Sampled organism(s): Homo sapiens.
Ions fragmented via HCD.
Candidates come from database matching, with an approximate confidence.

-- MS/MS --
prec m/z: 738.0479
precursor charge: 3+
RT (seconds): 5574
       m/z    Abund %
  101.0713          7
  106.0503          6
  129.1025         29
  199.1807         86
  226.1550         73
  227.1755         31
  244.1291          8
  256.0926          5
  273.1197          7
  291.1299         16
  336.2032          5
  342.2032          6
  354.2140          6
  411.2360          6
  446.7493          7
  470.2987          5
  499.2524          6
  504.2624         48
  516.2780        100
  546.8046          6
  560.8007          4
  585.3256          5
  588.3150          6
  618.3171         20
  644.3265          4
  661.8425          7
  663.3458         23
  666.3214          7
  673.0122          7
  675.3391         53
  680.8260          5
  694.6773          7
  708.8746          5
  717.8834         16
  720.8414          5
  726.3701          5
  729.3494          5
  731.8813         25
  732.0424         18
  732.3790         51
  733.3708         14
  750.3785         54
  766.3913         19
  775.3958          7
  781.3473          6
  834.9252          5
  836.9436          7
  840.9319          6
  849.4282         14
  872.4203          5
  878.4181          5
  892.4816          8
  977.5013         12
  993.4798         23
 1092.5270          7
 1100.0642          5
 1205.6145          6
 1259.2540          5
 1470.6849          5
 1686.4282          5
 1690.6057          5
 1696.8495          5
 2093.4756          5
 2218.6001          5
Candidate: IIDKN[Deamidated]GIHDLDNISFPKQGS 0.99
Calculated mass: 2211.1172 Da; Precursor error: +2.1 ppm; Share of listed intensity explained: 79%; Bond coverage: 15 of 19; Protein: Proteasome subunit beta type-2 (PSMB2, P49721); Residues: 182-201; Protein's organism: Homo sapiens; Precursor neutral mass: 2211.122 Da; Residues the ladder does not order: G6-I7, P16-K17, Q18-G19
Interpreted peaks:
mz,ion
106.0503,y1
291.1299,y3
516.2780,y5
663.3458,y6
750.3785,y7
977.5013,y9
1092.5270,y10
1205.6145,y11
729.3494,y13^2
993.4798,y18^2
227.1755,b2
342.2032,b3
470.2987,b4
585.3256,b5
892.4816,b8
446.7493,b8^2
504.2624,b9^2
560.8007,b10^2
618.3171,b11^2
675.3391,b12^2
731.8813,b13^2
775.3958,b14^2
1696.8495,b15
273.1197,y3-H2O
499.2524,y5-NH3
720.8414,y13-NH3^2
766.3913,b14-H2O^2
199.1807,a2
732.0424,precursor-H2O^3
732.3790,precursor-NH3^3
226.1550,int(PK)
244.1291,int(DK)
354.2140,int(PKQ)
411.2360,int(PKQG)
101.0713,Imm-Q